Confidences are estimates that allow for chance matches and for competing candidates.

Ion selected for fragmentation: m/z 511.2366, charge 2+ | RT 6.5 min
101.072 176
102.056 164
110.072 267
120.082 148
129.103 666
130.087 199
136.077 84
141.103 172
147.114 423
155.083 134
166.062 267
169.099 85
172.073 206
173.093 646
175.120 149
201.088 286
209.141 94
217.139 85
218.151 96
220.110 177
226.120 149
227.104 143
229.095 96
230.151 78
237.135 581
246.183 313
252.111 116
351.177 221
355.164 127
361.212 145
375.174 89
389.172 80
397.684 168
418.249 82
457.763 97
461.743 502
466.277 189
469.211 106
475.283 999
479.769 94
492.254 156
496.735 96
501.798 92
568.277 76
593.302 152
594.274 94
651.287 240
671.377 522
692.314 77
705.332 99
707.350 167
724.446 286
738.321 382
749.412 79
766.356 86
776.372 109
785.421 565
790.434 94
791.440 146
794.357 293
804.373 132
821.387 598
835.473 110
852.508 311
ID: AENNTMDVK (secure, 99%)
Theoretical neutral mass: 1020.4546 Da; Mass error: +3.9 ppm; Backbone bonds with an ion: 7 of 8; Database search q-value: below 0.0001; Protein: Cytochrome d ubiquinol oxidase subunit 1 (DEACI_2855, A0A8S0WGT6); Position in protein: 275-283; Residues whose order the peaks leave open: A1-E2
Peak identities:
102.06 → immonium E
129.10 → y1-H2O
130.09 → y1-NH3
147.11 → y1
173.09 → a2
201.09 → b2
246.18 → y2
361.21 → y3
492.25 → y4
593.30 → y5
707.35 → y6
804.37 → y7-NH3
821.39 → y7

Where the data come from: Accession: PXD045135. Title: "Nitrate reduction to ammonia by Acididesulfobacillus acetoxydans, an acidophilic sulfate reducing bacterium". Material from Acididesulfobacillus acetoxydans was analysed. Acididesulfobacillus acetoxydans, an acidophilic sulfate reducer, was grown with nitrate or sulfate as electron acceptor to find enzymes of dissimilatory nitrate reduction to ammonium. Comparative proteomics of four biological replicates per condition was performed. Sample details: strain: DSM 29876; material: cells; medium: anoxic basal medium with glycerol and yeast extract; time: mid-exponential phase; treatment: nitrate as electron acceptor (20 mM nitrate). Digestion protease: trypsin. For these measurements the instrument was Orbitrap Exploris 480 and fragmentation was done by HCD.